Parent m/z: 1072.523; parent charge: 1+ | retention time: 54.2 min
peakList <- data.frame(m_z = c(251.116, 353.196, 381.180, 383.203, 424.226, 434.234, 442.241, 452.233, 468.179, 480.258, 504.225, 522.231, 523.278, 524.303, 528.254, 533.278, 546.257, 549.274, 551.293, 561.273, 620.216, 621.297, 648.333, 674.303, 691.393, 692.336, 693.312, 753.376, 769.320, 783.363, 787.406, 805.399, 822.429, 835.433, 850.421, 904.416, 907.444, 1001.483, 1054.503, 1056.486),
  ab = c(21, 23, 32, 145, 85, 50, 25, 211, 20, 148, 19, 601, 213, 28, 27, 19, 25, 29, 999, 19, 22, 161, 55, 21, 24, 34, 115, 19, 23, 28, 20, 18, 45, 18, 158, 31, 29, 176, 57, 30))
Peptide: APPWVPAMGF
Confidence: 0.99
Alternatives: nothing close
Elemental formula: C53H73N11O11S
Monoisotopic mass: 1071.5212 Da
Explained intensity: 76%
Bonds covered: 7 of 9
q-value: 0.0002
Protein: Translocator protein (TSPO, P30536)
Location: 2-11
Peak identities: PWV internal (383.203), a4 (424.226), b4 (452.233), PPWV internal (480.258), y5 (522.231), b5-H2O (533.278), b5 (551.293), y6 (621.297), b6 (648.333), a8 (822.429), b8 (850.421), y8 (904.416), b9 (907.444), y9 (1001.483), prec-H2O (1054.503)

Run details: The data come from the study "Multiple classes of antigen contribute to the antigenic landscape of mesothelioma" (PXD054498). The sample material stems from Homo sapiens. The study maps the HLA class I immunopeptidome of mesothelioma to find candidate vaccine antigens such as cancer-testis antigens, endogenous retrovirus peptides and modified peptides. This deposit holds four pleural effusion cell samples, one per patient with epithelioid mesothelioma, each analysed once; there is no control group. Conditions of this sample: material: pleural effusion cells; clinical group: epithelioid malignant pleural mesothelioma; extract: HLA class I peptides (W6/32 immunoprecipitation). Sample preparation did not include digestion with a protease. Spectra from Bruker Daltonics timsTOF series.